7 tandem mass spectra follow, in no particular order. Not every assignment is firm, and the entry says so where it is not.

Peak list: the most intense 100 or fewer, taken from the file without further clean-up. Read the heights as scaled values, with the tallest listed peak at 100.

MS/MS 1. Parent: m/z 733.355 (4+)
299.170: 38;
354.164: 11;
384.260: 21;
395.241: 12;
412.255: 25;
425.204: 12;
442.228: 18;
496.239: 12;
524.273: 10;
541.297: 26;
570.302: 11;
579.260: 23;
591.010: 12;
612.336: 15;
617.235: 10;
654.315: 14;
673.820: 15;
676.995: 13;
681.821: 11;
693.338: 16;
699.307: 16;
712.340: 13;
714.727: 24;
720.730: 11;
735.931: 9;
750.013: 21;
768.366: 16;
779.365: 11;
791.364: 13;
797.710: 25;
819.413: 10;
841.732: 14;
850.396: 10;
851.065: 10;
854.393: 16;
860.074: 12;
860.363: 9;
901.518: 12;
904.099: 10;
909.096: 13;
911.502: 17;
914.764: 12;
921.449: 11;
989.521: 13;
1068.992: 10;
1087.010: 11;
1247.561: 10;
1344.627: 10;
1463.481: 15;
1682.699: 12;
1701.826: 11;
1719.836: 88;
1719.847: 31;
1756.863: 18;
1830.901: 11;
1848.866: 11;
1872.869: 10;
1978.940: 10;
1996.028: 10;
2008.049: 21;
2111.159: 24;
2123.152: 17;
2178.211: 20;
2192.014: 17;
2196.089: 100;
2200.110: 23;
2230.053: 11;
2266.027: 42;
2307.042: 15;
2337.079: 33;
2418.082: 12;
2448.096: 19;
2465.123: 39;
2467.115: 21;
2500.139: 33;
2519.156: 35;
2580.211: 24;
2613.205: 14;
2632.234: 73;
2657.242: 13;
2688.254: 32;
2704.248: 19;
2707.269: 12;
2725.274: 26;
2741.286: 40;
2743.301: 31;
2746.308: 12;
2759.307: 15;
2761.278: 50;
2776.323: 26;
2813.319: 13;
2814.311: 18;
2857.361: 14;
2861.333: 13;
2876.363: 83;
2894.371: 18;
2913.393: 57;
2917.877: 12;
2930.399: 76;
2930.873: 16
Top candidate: VAQLEAQC[+57.0215]QEPC[+57.0215]K[+162.0528]DTVQIHDITGK
Confidence in the match: 0.15
Other possibilities: VAQLEAQC[+57.0215]QEPC[+57.0215]KDTVQIHDITGK[+162.0528] (0.10)
Observed mass: 2929.391 Da
Fragment annotation for the leading candidate:
- 299.170: b3
- 384.260: a4
- 412.255: b4
- 524.273: b5-NH3
- 541.297: b5
- 612.336: b6
- 911.502: y8
- 1087.010: y17-H2O++
- 1756.863: y14-NH3
- 2519.156: y20
- 2632.234: y21
- 2743.301: y22-NH3
- 2813.319: y23-H2O
- 2814.311: y23-H2O iso1
- 2930.399: p

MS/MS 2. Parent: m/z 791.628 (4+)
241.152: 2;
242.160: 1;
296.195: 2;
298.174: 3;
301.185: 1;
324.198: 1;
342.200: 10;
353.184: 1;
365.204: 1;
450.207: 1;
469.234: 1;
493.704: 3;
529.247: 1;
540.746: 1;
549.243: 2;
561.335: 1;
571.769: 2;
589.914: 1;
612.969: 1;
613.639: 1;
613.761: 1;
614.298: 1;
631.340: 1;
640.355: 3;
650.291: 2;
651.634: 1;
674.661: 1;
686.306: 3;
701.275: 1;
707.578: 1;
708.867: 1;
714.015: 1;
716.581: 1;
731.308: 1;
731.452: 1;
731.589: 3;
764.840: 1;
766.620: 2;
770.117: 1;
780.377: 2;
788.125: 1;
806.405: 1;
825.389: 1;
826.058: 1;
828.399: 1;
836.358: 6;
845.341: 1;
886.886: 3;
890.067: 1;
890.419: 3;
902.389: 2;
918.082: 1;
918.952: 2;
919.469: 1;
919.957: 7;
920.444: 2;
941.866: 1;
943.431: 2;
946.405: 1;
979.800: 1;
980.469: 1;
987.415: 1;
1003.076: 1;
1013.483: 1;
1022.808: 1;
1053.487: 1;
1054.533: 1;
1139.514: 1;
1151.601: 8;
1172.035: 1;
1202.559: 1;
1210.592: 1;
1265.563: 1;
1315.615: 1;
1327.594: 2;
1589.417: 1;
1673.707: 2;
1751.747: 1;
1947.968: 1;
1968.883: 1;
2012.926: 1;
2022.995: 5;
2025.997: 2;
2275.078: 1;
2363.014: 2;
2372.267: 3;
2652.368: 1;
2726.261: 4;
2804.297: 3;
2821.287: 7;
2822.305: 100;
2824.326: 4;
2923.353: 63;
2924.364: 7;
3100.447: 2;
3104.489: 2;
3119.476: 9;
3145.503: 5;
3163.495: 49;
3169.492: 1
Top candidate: [+26.0157]-TLTPGGHAEHDGQPYC[+57.0215]HKPC[+57.0215]YGILFGPK
Confidence in the match: 0.35
Observed mass: 3162.483 Da
Fragment annotation:
- 241.152: b2
- 301.185: y3
- 324.198: b3-H2O
- 342.200: b3
- 549.243: internal-PGGHAE
- 561.335: y5
- 571.769: b11++
- 612.969: y15+++
- 640.355: y11++
- 674.661: y17+++
- 686.306: internal-PYC[+57.0215]HK
- 708.867: y12++
- 731.452: y7
- 731.589: y26++++
- 780.377: y13-NH3++
- 825.389: y21+++
- 890.067: y23+++
- 918.952: y15++
- 1054.533: y9
- 1151.601: y10
- 1327.594: b13
- 1947.968: y16-NH3
- 2012.926: b18
- 2804.297: y25-H2O
- 2822.305: y25
- 2923.353: y26
- 2924.364: y26 iso1
- 3163.495: p

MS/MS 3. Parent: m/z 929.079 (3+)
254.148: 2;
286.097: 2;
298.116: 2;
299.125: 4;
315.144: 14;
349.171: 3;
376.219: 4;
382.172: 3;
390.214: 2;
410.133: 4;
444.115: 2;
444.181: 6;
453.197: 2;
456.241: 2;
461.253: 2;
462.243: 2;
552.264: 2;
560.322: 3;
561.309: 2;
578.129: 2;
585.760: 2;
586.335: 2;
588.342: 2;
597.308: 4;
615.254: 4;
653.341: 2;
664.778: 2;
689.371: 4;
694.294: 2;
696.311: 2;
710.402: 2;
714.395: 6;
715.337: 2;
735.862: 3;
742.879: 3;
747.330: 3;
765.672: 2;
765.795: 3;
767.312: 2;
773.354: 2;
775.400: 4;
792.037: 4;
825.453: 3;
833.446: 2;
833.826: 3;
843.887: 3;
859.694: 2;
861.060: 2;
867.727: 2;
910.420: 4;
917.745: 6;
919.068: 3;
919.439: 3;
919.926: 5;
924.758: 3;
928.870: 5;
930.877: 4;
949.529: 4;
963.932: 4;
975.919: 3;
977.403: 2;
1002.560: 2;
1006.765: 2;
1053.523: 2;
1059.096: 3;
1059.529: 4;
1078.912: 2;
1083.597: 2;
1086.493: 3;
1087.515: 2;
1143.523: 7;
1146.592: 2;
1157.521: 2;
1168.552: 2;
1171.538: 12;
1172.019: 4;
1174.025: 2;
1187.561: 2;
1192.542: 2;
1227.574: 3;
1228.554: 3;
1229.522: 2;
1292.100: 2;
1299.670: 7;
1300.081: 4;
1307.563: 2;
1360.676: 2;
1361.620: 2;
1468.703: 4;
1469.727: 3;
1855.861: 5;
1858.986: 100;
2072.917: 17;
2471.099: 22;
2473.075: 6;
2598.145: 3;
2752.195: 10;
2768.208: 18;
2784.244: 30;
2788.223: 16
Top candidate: WQEGNVFSC[+57.0215]SVMHEALHN[-17.0265]HYTQK
Confidence in the match: 0.35
Observed mass: 2784.215 Da
Fragment annotation:
- 298.116: b2-NH3
- 315.144: b2
- 376.219: y3
- 444.181: b3
- 615.254: b5
- 696.311: b6-H2O
- 773.354: y6
- 910.420: y7
- 1171.538: y20++
- 1300.081: y22++
- 2471.099: y21

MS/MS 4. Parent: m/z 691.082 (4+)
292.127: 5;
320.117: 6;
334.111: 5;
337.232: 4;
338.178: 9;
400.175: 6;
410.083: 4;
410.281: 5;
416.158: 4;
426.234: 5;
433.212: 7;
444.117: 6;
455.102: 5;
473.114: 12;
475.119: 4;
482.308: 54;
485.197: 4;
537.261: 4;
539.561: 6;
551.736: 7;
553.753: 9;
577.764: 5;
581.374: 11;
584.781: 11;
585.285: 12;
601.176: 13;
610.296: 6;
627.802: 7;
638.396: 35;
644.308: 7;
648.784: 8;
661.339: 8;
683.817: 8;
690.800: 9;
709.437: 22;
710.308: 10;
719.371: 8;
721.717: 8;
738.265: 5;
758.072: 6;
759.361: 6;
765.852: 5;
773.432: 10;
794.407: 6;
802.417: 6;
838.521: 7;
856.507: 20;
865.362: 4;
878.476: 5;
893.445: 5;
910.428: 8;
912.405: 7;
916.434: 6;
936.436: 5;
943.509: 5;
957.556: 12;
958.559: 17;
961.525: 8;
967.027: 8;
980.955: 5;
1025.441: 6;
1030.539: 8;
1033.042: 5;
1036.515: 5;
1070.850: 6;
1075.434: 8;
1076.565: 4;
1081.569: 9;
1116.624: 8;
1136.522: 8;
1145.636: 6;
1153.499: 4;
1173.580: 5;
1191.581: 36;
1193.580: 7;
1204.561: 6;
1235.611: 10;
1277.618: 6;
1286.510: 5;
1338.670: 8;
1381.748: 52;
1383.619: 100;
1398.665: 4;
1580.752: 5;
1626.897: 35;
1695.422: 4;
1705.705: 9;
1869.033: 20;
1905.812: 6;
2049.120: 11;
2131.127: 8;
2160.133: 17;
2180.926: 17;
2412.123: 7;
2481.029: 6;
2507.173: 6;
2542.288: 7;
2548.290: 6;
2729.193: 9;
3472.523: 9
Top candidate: C[+119.0041]SYQPTM[+15.9949]EGVHTVHVTFAGVPIPR
Confidence in the match: 0.25
Other possibilities: C[+119.0041]SYQP[+15.9949]TMEGVHTVHVTFAGVPIPR (0.10)
Observed mass: 2760.299 Da
Fragment annotation for the leading candidate:
- 455.102: b3-H2O
- 473.114: b3
- 482.308: y4
- 581.374: y5
- 601.176: b4
- 638.396: y6
- 709.437: y7
- 856.507: y8
- 957.556: y9
- 1705.705: b14
- 1905.812: b16
- 2180.926: b19

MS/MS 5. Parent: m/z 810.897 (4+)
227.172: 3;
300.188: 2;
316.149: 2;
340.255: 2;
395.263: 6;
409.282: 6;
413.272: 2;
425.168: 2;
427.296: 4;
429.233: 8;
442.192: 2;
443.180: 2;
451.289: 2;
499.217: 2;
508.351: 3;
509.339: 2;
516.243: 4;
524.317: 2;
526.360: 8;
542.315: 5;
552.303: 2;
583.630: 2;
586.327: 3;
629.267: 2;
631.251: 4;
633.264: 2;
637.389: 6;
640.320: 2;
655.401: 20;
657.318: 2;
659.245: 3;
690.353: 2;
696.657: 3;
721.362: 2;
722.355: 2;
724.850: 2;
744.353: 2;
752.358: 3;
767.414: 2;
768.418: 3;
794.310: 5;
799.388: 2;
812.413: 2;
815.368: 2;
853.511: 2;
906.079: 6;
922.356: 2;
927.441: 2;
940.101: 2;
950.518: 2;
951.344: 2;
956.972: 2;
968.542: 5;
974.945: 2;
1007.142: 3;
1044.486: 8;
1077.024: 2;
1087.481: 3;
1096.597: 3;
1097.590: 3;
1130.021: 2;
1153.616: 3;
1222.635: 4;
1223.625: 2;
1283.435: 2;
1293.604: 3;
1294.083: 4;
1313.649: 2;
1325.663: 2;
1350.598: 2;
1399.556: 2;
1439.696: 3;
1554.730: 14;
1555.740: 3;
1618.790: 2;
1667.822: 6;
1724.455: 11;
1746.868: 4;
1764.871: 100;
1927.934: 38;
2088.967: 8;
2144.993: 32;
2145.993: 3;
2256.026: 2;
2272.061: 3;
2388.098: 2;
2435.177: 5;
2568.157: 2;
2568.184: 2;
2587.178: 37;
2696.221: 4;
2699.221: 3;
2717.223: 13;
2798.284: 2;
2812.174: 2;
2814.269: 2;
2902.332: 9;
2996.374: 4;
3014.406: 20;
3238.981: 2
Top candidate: ILLSVEPTDQGC[+57.0215]YPLN[+0.9840]NHLFC[+57.0215]KPC[+57.0215]HVK
Confidence in the match: 0.80
Other possibilities: ILLSVEPTDQGC[+57.0215]YPLNN[+0.9840]HLFC[+57.0215]KPC[+57.0215]HVK (0.20)
Protein's organism: Homo sapiens | Observed mass: 3239.559 Da
Fragment annotation for the leading candidate:
- 227.172: b2
- 316.149: internal-SVE
- 340.255: b3
- 409.282: b4-H2O
- 427.296: b4
- 429.233: internal-LSVE
- 442.192: internal-PTDQ
- 443.180: internal-EPTD
- 499.217: internal-PTDQG
- 508.351: b5-H2O
- 526.360: b5
- 637.389: b6-H2O
- 640.320: y5
- 655.401: b6
- 659.245: internal-PTDQGC[+57.0215]
- 696.657: y16+++
- 768.418: y6
- 853.511: b8
- 950.518: b9-H2O
- 968.542: b9
- 1044.486: y16++
- 1096.597: b10
- 1153.616: b11
- 1293.604: y21++
- 1313.649: b12
- 1325.663: y10
- 1439.696: y11
- 1554.730: y12
- 1555.740: y12 iso1
- 1667.822: y13
- 1764.871: y14
- 1927.934: y15
- 2144.993: y17
- 2145.993: y17 iso1
- 2256.026: y18-NH3
- 2388.098: y19
- 2568.157: y21-H2O
- 2814.269: y23
- 2996.374: y25-H2O
- 3014.406: y25

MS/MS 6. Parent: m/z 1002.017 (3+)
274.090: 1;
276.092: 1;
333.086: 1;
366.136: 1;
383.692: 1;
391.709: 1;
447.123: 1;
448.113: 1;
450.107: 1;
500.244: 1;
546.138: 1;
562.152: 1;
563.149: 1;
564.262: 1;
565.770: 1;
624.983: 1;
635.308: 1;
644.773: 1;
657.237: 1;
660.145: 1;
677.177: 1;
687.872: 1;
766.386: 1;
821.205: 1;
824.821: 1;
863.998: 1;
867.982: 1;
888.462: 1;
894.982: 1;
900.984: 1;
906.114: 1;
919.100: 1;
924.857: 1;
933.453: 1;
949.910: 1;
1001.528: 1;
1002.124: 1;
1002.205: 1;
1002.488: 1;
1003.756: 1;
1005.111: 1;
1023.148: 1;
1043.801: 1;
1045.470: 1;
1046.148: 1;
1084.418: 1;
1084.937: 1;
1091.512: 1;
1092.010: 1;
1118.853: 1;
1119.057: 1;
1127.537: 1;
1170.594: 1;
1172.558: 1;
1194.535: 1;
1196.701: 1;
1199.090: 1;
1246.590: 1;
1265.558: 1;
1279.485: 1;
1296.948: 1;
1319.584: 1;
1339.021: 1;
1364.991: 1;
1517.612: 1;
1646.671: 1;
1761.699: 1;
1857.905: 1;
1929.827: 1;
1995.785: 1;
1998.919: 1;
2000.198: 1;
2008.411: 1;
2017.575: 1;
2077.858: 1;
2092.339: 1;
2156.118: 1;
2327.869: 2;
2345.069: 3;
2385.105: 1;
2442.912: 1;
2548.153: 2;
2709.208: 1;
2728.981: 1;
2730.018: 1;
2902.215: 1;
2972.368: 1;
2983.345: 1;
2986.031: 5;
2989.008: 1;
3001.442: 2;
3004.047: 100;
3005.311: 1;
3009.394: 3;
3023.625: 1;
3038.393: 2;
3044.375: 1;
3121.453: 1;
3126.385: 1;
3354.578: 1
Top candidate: C[+57.0215]N[+0.9840]GDNDC[+57.0215]GDFSDEDDC[+57.0215]ESEPRPPC[+57.0215]R
Confidence in the match: 0.40
Other possibilities: C[+57.0215]NGDN[+0.9840]DC[+57.0215]GDFSDEDDC[+57.0215]ESEPRPPC[+57.0215]R (0.05)
Observed mass: 3003.029 Da
Fragment annotation for the leading candidate:
- 333.086: b3
- 391.709: y6++
- 448.113: b4
- 562.152: b5
- 564.262: y9++
- 660.145: b6-NH3
- 677.177: b6
- 924.857: y15++
- 1084.418: y18++
- 1127.537: y9
- 1364.991: y23++
- 1517.612: y12
- 1646.671: y13
- 1761.699: y14
- 1995.785: y16
- 2327.869: y19
- 2442.912: y20
- 2728.981: y23
- 3004.047: p

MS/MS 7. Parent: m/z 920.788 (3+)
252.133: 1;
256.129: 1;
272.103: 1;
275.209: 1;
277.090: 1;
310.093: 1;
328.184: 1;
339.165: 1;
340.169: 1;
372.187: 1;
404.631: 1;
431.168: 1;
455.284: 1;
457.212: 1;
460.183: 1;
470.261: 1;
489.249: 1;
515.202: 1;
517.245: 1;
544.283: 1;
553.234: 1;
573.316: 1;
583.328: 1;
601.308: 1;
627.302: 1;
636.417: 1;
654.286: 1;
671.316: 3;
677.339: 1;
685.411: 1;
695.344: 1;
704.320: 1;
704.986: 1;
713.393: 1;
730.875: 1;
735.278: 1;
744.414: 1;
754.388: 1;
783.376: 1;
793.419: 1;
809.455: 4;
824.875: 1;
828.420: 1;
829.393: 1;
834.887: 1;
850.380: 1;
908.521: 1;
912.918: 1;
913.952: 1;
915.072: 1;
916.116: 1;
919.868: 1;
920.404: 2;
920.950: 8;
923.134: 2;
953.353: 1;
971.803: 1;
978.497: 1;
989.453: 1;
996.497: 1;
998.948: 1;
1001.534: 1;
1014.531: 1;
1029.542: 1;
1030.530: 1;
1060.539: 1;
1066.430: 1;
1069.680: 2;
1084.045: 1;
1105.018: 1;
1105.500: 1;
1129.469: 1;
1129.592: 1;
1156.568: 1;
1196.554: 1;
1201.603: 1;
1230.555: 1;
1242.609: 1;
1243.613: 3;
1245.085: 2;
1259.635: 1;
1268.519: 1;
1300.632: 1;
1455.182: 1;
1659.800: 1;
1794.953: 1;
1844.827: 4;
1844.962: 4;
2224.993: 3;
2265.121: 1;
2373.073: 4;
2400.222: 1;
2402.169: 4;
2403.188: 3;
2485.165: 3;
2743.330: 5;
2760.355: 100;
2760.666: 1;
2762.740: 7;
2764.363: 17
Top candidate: LVRPEVDVMC[+57.0215]TAFHD[-18.0106]NEETFLKK
Confidence in the match: 0.15
Other possibilities: LVRPEVDVMC[+57.0215]TAFHDNE[-18.0106]ETFLKK (0.05); LVRPEVDVMC[+57.0215]TAFHDNEE[-18.0106]TFLKK (0.05); LVRPEVDVMC[+57.0215]T[-18.0106]AFHDNEETFLKK (0.05)
Observed mass: 2759.342 Da
Fragment annotation for the leading candidate:
- 275.209: y2
- 636.417: y5
- 677.339: b12-H2O++
- 695.344: y11++
- 809.455: b7
- 908.521: b8
- 989.453: b17-H2O++
- 1196.554: y20++
- 1242.609: y10
- 1300.632: b11
- 2373.073: b20
- 2760.355: p

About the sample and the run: Origin (species): Homo sapiens. The study examines how metabolic syndrome relates to restenosis after stenting in peripheral arterial disease, profiling the proteome and lysine 2-hydroxyisobutyrylation (Khib) in human femoral artery tissue. Whole-proteome and Khib-modified peptide analyses were performed on restenotic vessels from patients with and without metabolic syndrome. Tissue ground in liquid nitrogen, lysed in Triton X-100 buffer with protease inhibitors, acetone precipitated, trypsin digested, reduced and alkylated, desalted on Strata X SPE; Khib peptide enrichment for the modification analysis; timsTOF Pro LC-MS/MS. The proteins underwent trypsin digestion. Acquisition was done on timsTOF Pro. Charge deconvolution was applied to those fragments whose charge was readable.